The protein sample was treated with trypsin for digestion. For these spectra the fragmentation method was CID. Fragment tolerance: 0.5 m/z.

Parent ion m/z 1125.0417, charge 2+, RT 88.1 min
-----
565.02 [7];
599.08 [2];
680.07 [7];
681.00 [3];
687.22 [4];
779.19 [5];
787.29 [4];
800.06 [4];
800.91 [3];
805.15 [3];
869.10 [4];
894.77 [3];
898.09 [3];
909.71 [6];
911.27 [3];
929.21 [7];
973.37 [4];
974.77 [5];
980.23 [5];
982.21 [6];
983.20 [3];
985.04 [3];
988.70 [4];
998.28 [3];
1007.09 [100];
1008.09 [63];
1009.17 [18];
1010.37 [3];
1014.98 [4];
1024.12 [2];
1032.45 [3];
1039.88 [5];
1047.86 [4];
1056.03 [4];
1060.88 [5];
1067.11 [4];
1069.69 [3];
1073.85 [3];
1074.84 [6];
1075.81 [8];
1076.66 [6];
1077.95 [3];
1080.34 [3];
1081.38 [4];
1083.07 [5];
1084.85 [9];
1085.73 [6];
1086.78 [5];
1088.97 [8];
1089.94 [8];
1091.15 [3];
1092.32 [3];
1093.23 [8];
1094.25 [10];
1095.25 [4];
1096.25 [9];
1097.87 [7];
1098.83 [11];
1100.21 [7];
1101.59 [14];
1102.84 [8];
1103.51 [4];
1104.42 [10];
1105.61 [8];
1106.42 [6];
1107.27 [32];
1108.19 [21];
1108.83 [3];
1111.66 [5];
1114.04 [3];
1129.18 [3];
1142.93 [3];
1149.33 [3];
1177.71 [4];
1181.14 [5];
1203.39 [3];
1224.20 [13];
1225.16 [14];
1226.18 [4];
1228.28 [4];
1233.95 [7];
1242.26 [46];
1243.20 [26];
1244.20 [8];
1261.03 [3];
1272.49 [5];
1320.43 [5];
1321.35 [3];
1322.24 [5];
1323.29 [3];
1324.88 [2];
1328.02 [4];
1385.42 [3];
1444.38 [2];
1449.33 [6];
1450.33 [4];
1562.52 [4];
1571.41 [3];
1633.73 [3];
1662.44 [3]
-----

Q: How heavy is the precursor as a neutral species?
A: The expression (m/z − 1.00728) × 2 evaluates to 2248.069 Da.

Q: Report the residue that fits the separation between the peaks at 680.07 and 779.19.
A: Peak-to-peak difference 99.12; matches valine (V), residue mass 99.07.

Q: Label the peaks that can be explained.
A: 565.02 -> y(4), 680.07 -> y(5) +D, 779.19 -> y(6) +V, 1007.09 -> y(8) +PM, 1320.43 -> y(11) +SLL, 1562.52 -> y(13) +IE, 800.06 -> b(8), 929.21 -> b(9) +E, 1129.18 -> b(11) +SL, 1242.26 -> b(12) +L, 911.27 -> b(9)-H2O, 998.28 -> b(10)-H2O, 1224.20 -> b(12)-H2O, 1225.16 -> b(12)-NH3, 681.00 -> y(5) M+1, 1008.09 -> y(8) M+1, 1226.18 -> b(12)-NH3 M+1, 1243.20 -> b(12) M+1

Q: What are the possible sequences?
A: SDAQGEVIESLLPMVDNFER, 99%